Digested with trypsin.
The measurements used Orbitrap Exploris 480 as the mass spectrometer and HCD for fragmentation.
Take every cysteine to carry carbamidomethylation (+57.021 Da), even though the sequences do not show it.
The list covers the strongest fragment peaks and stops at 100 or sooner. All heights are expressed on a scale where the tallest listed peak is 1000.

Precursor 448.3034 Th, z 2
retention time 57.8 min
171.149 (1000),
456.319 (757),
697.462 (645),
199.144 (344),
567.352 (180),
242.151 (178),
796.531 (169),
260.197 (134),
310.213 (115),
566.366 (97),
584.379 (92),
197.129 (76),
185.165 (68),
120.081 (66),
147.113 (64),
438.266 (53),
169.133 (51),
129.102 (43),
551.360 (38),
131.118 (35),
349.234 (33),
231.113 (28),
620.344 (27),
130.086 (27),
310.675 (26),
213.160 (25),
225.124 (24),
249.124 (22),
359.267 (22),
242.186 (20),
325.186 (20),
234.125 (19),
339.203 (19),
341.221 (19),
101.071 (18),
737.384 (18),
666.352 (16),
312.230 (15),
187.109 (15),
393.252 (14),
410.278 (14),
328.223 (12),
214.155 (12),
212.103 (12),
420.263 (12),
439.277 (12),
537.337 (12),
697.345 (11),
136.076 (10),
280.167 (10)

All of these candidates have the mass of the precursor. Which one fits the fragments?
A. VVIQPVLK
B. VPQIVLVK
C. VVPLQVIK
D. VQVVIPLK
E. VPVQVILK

Choice A (VVIQPVLK). The number of matched b and y ions is 11 for A, 7 for B, 8 for C, 3 for D and 4 for E.

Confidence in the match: 0.99
Annotated peaks:
101.071 → immonium Q
129.102 → y1-H2O
130.086 → y1-NH3
147.113 → y1
169.133 → PV-CO internal
171.149 → a2
185.165 → VI-CO internal
197.129 → PV internal
199.144 → b2
213.160 → VI internal
214.155 → IQ-CO internal
242.151 → IQ internal
242.186 → y2-H2O
260.197 → y2
310.213 → PVL internal
312.230 → b3
325.186 → QPV internal
339.203 → IQP internal
341.221 → VIQ internal
349.234 → y6 2+
359.267 → y3
456.319 → y4
537.337 → b5
567.352 → y5-NH3
584.379 → y5
697.462 → y6
796.531 → y7